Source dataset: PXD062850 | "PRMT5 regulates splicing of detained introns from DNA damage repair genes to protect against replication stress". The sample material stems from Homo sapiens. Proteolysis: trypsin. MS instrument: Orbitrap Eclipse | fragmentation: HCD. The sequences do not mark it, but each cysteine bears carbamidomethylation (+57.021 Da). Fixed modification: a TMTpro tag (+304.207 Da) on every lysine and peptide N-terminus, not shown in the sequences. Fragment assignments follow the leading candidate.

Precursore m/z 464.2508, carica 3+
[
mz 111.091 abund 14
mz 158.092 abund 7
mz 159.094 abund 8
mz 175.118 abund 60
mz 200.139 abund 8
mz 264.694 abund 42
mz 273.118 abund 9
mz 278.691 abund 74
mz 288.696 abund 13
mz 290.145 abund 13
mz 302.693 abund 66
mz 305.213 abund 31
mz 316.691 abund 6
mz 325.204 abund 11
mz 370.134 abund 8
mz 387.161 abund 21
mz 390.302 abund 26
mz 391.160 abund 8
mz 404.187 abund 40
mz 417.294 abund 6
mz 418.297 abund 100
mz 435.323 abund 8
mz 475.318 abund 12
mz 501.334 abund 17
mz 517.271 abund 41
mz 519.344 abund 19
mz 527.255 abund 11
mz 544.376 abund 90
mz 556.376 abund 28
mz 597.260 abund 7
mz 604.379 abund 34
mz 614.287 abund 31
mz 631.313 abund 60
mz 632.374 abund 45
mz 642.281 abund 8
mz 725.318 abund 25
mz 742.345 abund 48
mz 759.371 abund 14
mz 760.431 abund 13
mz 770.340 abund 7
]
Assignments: 158.092 -> y1-NH3, 175.118 -> y1, 273.118 -> y2-NH3, 290.145 -> y2, 305.213 -> tag ion, 387.161 -> y3-NH3, 390.302 -> a1, 404.187 -> y3, 418.297 -> b1, 501.334 -> b2, 517.271 -> y4, 604.379 -> a3, 614.287 -> y5-NH3, 631.313 -> y5, 632.374 -> b3, 742.345 -> y6-NH3, 759.371 -> y6, 760.431 -> b4
Top candidate: LT(-18.01)MQNLNDR, more likely than not, 70% / IT(-18.01)MQNLNDR, less likely, 15%
Leucine and isoleucine cannot be told apart here.
Neutral mass: 1389.731 Da